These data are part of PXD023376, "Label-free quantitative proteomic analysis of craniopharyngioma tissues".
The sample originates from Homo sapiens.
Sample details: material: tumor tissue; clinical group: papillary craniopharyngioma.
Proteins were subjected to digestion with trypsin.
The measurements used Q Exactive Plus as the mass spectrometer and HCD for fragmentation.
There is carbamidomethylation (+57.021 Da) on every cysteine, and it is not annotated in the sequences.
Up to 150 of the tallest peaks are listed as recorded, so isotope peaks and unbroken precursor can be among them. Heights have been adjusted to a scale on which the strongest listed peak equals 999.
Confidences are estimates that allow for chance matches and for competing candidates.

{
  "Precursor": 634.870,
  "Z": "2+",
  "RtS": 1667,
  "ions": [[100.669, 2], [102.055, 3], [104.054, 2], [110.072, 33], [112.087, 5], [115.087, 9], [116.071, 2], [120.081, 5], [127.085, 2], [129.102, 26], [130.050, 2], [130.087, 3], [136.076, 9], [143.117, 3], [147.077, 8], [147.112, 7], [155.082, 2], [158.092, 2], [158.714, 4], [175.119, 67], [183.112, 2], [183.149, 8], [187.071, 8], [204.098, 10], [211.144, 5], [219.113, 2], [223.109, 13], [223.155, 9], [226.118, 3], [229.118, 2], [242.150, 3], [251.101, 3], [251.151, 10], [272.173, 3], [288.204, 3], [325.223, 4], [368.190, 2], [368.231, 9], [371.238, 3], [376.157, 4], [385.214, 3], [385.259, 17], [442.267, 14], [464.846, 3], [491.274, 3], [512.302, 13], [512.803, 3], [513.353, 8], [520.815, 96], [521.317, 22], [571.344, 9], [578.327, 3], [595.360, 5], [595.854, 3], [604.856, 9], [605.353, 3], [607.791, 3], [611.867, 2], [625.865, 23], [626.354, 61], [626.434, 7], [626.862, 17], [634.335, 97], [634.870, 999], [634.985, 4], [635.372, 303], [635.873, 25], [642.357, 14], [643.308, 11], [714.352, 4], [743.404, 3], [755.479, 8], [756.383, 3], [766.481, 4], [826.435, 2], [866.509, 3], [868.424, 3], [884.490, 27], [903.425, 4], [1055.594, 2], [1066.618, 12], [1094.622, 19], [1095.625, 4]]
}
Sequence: LDREEIKPIR (confident, 99%)
Modifications: none | Calculated monoisotopic mass: 1267.7248 Da | From protein: Carnitine O-palmitoyltransferase 1, liver isoform (CPT1A, P50416) | Measured neutral mass: 1267.725 Da
Fragment matches: 102.055 = imm(E) | 112.087 = imm(R-NH3) | 158.092 = y1-NH3+ | 175.119 = y1+ | 183.149 = PI-CO internal | 211.144 = PI internal | 229.118 = b2+ | 288.204 = y2+ | 368.190 = b3-NH3+ | 368.231 = y3-NH3+ | 385.214 = b3+ | 385.259 = y3+ | 491.274 = b8++ | 512.302 = y8-NH3++ | 512.803 = y8-NH3++ 13C | 513.353 = y4+ | 520.815 = y8++ | 521.317 = y8++ 13C | 578.327 = y9++ | 625.865 = precursor-H2O++ | 626.354 = precursor-NH3++ | 626.434 = y5+ | 634.870 = precursor++ | 635.372 = precursor++ 13C | 635.873 = precursor++ 13C2 | 643.308 = b5+ | 755.479 = y6+ | 756.383 = b6+ | 866.509 = y7-H2O+ | 884.490 = b7+ | 1094.622 = b9+ | 1095.625 = b9+ 13C